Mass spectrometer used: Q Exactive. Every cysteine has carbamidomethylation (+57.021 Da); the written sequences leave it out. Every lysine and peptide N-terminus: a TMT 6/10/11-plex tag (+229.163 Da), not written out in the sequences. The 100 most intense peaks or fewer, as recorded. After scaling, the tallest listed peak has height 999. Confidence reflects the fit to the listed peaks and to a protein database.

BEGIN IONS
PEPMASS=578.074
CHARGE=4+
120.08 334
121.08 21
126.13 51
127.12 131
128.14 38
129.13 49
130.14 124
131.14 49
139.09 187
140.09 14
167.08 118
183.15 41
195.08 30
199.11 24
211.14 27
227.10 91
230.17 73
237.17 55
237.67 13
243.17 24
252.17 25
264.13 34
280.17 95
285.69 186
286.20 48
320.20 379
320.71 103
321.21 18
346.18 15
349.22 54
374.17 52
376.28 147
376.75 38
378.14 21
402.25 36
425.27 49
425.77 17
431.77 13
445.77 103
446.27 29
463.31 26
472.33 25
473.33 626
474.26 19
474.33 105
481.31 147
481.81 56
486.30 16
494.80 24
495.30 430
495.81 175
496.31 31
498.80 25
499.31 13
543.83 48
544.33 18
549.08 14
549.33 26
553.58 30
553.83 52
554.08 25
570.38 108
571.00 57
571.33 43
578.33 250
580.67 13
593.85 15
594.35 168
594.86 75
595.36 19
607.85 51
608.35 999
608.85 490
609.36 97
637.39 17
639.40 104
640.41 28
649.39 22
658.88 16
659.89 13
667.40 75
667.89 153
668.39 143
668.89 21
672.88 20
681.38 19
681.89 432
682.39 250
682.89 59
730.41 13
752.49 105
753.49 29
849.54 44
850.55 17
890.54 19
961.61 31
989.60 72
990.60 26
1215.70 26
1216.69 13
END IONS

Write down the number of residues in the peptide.
Its length is 14 residues.

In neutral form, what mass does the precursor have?
Mass (neutral) 2308.267 Da, computed as (m/z − 1.00728) × 4.

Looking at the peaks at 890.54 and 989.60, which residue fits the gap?
The spacing of 99.06 matches valine (V), whose residue mass is 99.07.

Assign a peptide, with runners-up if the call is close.
SKESVPEFPLS[+79.9663]PPK
Estimated confidence: near certain
Next best: n/a

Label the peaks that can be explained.
ion	m/z
b7++	608.35
y2+	473.33
b7++ 13C	608.85
b8++	681.89
b5++	495.30
y4-H3PO4++	320.20
immonium F	120.08
b8++ 13C	682.39
y3++	285.69
b5++ 13C	495.81
y1+	376.28
tag reporter	127.12
tag reporter	130.14
y3+	570.38
y5-H3PO4+	752.49
y2+ 13C	474.33
y4-H3PO4+	639.40
b4++	445.77
y4-H3PO4++ 13C	320.71
b7++ 13C2	609.36
PE internal	227.10
cleaved tag	230.17
b5+	989.60
b8++ 13C2	682.89
y2++	237.17
parent-H3PO4++++ 13C	553.83
PEF internal	374.17
tag reporter	126.13
tag reporter	129.13
y6-H3PO4++	425.27
tag reporter	131.14
b6++	543.83
y3++ 13C	286.20
y6-H3PO4+	849.54
PL-CO internal	183.15
y5-H3PO4++	376.75
tag reporter	128.14
b3++	402.25
b5++ 13C2	496.31
a5+	961.61
parent-H3PO4++++	553.58
y5-H3PO4+ 13C	753.49
b4++ 13C	446.27
y4-H3PO4+ 13C	640.41
PL internal	211.14
b7+	1215.70
b5+ 13C	990.60
y7-H3PO4++	498.80
parent-H3PO4++++ 13C2	554.08
PE-CO internal	199.11
immonium F 13C	121.08
PLS[+79.9663] internal	378.14
b8-H2O++	672.88
b4+	890.54
y6++	474.26
y4-H3PO4++ 13C2	321.21
b6++ 13C	544.33
y6-H3PO4++ 13C	425.77
y6-H3PO4+ 13C	850.55
b5-H2O++	486.30
y2++ 13C	237.67
b9++	730.41
b7+ 13C	1216.69
y7-H3PO4++ 13C	499.31